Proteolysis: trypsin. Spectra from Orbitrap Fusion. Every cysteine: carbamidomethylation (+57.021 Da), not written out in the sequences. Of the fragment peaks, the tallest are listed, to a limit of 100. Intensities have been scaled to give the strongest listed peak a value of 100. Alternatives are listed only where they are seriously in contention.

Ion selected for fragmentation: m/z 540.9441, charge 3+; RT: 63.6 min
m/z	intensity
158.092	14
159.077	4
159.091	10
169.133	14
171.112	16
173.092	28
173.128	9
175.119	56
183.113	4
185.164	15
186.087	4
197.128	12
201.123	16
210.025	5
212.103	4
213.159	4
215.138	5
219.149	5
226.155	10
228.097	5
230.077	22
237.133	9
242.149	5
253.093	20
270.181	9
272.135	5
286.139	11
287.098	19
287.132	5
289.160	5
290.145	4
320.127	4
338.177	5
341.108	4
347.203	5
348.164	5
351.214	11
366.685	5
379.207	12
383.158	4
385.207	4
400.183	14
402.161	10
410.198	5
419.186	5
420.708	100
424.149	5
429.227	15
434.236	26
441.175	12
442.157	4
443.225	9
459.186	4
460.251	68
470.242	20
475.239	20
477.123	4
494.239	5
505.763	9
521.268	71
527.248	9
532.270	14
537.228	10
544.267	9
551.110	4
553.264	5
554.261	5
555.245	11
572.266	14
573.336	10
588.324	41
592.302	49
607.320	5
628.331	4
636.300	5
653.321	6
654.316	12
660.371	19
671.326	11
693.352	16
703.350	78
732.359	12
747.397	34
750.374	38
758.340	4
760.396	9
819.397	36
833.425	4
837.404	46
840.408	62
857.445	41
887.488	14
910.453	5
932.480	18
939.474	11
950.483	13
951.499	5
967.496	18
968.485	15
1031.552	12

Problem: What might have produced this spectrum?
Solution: TANDGIVLSGTASSTAR
Assignment confidence: high
Runners-up: n/a

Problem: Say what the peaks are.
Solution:
158.092,y1-NH3
173.092,b2
175.119,y1
270.181,int(GIV)
286.139,int(DGI)
287.098,int(NDG)
287.132,b3
338.177,y7-H2O++
347.203,y3
366.685,y8-H2O++
385.207,int(DGIV)
400.183,int(NDGI)
402.161,b4
410.198,y9-H2O++
434.236,y4
441.175,b5-H2O
442.157,b5-NH3
459.186,b5
521.268,y5
544.267,a6
554.261,b6-H2O
555.245,b6-NH3
572.266,b6
592.302,y6
653.321,b7-H2O
654.316,b7-NH3
693.352,y7
732.359,y8-H2O
750.374,y8
760.396,y16++
819.397,y9-H2O
837.404,y9
910.453,b10-H2O
932.480,y10-H2O
950.483,y10
1031.552,y11-H2O

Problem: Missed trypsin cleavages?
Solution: Missed cleavages: none.

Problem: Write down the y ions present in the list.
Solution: y1, y3, y4, y5, y6, y7, y8, y9, y10 and y16.

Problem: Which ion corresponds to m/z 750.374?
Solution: The ion at m/z 750.374 is y8, corresponding to the last 8 residues (GTASSTAR), charge 1+.